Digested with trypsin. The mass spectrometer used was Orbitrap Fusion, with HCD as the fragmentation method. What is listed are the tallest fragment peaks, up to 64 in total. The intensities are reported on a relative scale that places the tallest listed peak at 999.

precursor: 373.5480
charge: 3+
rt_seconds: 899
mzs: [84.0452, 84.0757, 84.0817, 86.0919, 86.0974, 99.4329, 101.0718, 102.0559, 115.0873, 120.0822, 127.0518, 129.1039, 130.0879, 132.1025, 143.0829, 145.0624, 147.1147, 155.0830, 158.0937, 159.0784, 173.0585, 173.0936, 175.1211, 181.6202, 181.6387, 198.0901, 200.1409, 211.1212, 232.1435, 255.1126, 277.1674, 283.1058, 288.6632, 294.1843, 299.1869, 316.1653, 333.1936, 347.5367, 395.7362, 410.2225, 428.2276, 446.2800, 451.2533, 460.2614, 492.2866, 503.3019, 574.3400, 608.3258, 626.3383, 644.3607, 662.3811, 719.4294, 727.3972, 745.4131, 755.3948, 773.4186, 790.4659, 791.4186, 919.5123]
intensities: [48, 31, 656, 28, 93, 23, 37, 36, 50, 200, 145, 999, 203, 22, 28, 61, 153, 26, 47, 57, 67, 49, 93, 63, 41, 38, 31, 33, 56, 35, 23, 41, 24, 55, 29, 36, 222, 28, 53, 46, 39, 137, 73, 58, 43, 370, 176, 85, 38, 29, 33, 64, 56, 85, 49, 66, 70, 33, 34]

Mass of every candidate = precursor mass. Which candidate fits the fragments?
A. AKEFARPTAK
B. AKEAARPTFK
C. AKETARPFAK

AKEAARPTFK, option B. The b and y ions that match come to 7 for A, 9 for B and 7 for C.

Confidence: confident, 99%
Peaks accounted for: 147.1147 -> y1+ +K; 294.1843 -> y2+ +F; 492.2866 -> y4+ +PT; 719.4294 -> y6+ +AR; 790.4659 -> y7+ +A; 395.7362 -> y7++; 919.5123 -> y8+ +E; 460.2614 -> y8++; 200.1409 -> b2+ +AK; 129.1039 -> y1-H2O+; 130.0879 -> y1-NH3+; 451.2533 -> y8-H2O++; 84.0452 -> imm E-H2O; 84.0817 -> imm K-NH3; 102.0559 -> imm E; 120.0822 -> imm F